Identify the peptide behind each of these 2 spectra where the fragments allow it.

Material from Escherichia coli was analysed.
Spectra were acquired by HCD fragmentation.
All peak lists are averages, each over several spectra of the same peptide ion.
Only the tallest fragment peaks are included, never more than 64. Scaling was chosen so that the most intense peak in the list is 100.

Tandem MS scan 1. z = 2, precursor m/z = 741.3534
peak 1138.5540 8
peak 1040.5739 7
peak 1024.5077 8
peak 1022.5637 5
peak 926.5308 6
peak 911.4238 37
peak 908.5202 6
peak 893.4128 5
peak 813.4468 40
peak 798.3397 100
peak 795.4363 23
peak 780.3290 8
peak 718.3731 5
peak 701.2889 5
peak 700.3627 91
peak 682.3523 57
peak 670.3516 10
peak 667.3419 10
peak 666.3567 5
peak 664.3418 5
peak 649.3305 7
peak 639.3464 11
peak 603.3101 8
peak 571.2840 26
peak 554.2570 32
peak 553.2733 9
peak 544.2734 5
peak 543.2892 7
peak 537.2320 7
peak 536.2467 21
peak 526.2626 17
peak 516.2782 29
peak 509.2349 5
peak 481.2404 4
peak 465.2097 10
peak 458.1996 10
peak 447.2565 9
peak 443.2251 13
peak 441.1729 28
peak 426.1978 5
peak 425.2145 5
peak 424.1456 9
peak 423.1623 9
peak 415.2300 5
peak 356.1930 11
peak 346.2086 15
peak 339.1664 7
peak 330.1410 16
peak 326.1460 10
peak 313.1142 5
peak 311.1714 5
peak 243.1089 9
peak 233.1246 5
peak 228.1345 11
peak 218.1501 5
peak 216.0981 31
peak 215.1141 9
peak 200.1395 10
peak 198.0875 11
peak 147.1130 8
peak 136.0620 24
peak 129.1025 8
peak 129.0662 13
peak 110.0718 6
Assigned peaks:
y1 +K	147.11
y2 +A	218.15
y4 +GA	346.21
y5 +T	447.26
y7 +SS(+79.97)	701.29
y8 +P	798.34
y9 +I	911.42
y10 +I	1024.51
y11 +N	1138.55
b2 +GA	129.07
b3 +S	216.10
b5 +QN	458.20
b6 +I	571.28
y1-H2O	129.10
y2-H2O	200.14
y6-H3PO4	516.28
y7-H3PO4	603.31
y8-H3PO4	700.36
y8-H2O	780.33
y9-H3PO4	813.45
y9-H2O	893.41
y10-H3PO4	926.53
y11-H3PO4	1040.57
b3-H2O	198.09
b4-H2O	326.15
b5-NH3	441.17
b6-H2O	553.27
b6-NH3	554.26
b7-H2O	666.36
b7-NH3	667.34
a6	543.29
internal-QN-CO	215.11
internal-NI	228.13
internal-QN	243.11
internal-SQN	330.14
internal-QNI	356.19
internal-SQNI	443.23
Candidate: GASQNIIPSS(+79.97)TGAAK
Conf.: 0.80
Alternatives: GASQNIIPS(+79.97)STGAAK (0.10); GASQNIIPSST(+79.97)GAAK (0.05)
Taxon: Escherichia coli

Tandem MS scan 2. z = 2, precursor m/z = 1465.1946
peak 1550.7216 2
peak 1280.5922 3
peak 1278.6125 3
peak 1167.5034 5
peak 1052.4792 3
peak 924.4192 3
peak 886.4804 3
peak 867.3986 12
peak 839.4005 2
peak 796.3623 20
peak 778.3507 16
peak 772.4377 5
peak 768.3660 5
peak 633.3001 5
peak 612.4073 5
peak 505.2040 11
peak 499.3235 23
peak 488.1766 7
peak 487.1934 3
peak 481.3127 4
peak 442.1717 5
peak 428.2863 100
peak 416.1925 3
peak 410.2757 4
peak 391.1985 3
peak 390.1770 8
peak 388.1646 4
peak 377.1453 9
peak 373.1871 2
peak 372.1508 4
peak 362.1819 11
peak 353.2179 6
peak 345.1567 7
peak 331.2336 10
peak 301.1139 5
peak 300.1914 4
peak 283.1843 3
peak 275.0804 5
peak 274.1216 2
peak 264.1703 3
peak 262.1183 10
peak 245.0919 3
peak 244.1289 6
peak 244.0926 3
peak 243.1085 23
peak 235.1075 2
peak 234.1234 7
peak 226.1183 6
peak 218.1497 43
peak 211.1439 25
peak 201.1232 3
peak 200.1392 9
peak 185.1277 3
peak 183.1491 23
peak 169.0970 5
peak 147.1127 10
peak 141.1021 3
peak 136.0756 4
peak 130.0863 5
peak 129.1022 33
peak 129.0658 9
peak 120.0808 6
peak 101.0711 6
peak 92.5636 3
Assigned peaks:
y1 +K	147.11
y2 +A	218.15
y3 +L	331.23
y4 +P	428.29
y5 +A	499.32
y6 +L	612.41
y7 +C(+57.02)	772.44
y8 +N	886.48
y12	1278.61
y15 +SNA	1550.72
b2 +GA	129.07
b3 +N	243.11
b4 +F	390.18
b5 +D	505.20
b6 +K	633.30
b7 +Y	796.36
b8 +A	867.40
b9 +G	924.42
b10 +Q	1052.48
b11 +D	1167.50
b12 +I	1280.59
y1-H2O	129.10
y1-NH3	130.09
y2-H2O	200.14
y2-NH3	201.12
y4-H2O	410.28
b5-H2O	487.19
b5-NH3	488.18
b7-H2O	778.35
a2	101.07
a4	362.18
a7	768.37
a8	839.40
internal-AP-CO	141.10
internal-AP	169.10
internal-PL-CO	183.15
internal-LA	185.13
internal-PL	211.14
internal-NF-CO	234.12
internal-YA	235.11
internal-QD	244.09
internal-DK	244.13
internal-NF	262.12
internal-C(+57.02)L	274.12
internal-NC(+57.02)	275.08
internal-IVS	300.19
internal-GQD	301.11
internal-C(+57.02)LA	345.16
internal-APLA	353.22
internal-AGQD	372.15
internal-NFD	377.15
internal-NC(+57.02)L	388.16
internal-FDK	391.20
Imm-F	120.08
Imm-Y	136.08
Candidate: GANFDKYAGQDIVSNASCTTNC(+57.02)LAPLAK
Conf.: 0.99
PTMs: carbamidomethylation on C22
Molecular formula: C124H197N35O43S2
Matched intensity: 94%
Bonds covered: 21 of 27
Taxon: Escherichia coli